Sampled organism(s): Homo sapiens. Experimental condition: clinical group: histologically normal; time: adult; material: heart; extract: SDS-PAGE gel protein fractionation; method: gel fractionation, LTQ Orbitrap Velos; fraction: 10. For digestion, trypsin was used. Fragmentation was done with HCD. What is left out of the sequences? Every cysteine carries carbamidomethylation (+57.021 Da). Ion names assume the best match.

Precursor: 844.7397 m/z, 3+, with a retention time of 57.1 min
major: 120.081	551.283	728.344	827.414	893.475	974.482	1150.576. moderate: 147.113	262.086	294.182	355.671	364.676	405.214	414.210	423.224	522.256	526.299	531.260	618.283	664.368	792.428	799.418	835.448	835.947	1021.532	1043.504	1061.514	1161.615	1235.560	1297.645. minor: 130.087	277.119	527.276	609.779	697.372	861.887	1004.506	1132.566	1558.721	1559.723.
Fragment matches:
y1 +K	147.113
y2 +F	294.182
y3 +E	423.224
y4 +Q	551.283
y5 +I	664.368
y6 +Q	792.428
y7 +T	893.475
y8 +Q	1021.532
y9 +E	1150.576
y10 +F	1297.645
b12	1235.560
b12 2+	618.283
y1-NH3	130.087
y3-H2O	405.214
y8-NH3	1004.506
y9-H2O	1132.566
b16-H2O 2+	861.887
int. FE	277.119
Imm-F	120.081
Candidates, best first:
  [Carbamyl]-RAGGANSNVFSMFEQTQIQEFK (confidence 90%)
Chemical formula: C109H166N32O36S | Theoretical neutral mass: 2531.1863 Da | Precursor mass error: +4.3 ppm | Share of listed intensity explained: 52% | Species: Homo sapiens